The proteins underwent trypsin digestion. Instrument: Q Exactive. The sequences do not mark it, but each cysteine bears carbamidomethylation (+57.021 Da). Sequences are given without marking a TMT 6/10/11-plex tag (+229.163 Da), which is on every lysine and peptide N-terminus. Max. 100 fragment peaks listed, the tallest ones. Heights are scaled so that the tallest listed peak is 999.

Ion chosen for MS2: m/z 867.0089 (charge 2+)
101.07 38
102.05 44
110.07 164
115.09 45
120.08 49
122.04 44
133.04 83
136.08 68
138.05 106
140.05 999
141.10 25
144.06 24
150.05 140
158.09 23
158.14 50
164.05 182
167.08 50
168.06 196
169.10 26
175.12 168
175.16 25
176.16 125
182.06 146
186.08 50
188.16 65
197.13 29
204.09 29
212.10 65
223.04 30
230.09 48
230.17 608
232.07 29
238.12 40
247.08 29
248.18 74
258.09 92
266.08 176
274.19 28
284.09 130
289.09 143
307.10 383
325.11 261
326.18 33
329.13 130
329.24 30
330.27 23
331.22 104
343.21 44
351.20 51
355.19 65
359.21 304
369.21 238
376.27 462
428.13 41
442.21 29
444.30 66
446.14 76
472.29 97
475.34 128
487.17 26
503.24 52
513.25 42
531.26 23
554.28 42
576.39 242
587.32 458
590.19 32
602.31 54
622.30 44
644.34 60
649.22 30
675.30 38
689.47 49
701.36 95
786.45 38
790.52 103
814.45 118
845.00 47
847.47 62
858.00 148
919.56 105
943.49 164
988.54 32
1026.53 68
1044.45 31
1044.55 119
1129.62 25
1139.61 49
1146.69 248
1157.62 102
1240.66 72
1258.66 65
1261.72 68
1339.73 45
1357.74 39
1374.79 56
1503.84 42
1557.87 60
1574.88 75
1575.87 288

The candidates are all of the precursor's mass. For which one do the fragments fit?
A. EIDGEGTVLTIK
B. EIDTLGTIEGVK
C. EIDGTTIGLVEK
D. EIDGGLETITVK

Select D (EIDGGLETITVK). b and y ions that find a matching peak: 9 for A, 10 for B, 11 for C and 19 for D.

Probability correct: 99%
Explained peaks: 102.05 imm. E; 230.17 tag ion; 331.22 a1; 359.21 b1; 376.27 y1; 444.30 a2; 472.29 b2; 475.34 y2; 576.39 y3; 587.32 b3; 644.34 b4; 689.47 y4; 701.36 b5; 786.45 a6; 790.52 y5; 814.45 b6; 858.00 precursor-H2O^2+; 919.56 y6; 943.49 b7; 1026.53 b8-H2O; 1129.62 a9; 1139.61 b9-H2O; 1146.69 y9; 1157.62 b9; 1240.66 b10-H2O; 1258.66 b10; 1261.72 y10; 1339.73 b11-H2O; 1357.74 b11; 1374.79 y11